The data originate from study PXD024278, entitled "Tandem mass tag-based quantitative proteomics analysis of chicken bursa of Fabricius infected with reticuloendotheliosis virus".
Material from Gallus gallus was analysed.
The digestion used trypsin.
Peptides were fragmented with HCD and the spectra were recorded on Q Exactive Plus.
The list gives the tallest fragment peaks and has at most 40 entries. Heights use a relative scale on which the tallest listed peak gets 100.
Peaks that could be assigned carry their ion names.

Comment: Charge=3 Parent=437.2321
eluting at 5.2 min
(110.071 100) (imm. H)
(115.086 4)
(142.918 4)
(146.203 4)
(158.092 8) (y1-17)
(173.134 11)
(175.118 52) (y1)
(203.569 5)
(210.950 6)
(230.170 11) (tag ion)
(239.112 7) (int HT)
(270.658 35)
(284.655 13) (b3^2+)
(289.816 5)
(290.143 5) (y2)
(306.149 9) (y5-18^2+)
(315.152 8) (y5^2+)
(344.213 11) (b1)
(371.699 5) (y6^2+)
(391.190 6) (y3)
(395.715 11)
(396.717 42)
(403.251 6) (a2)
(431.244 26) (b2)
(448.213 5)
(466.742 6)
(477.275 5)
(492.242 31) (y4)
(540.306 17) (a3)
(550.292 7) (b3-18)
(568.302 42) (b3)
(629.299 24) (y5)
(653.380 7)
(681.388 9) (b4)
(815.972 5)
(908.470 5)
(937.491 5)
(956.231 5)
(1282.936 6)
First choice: [TMT6plex]-NSHLHTTDR
P(correct): 99%
Modified residues: a TMT 6/10/11-plex tag on the N-terminus; Chemical formula: C51[13C]4H89N18[15N]O18; Precursor mass error: +0.5 ppm; Share of listed intensity explained: 69%; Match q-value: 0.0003; Protein: BicC family RNA binding protein 1 (BICC1, A0A8V0Y4G5); Species: Gallus gallus; Order not shown by the fragments: none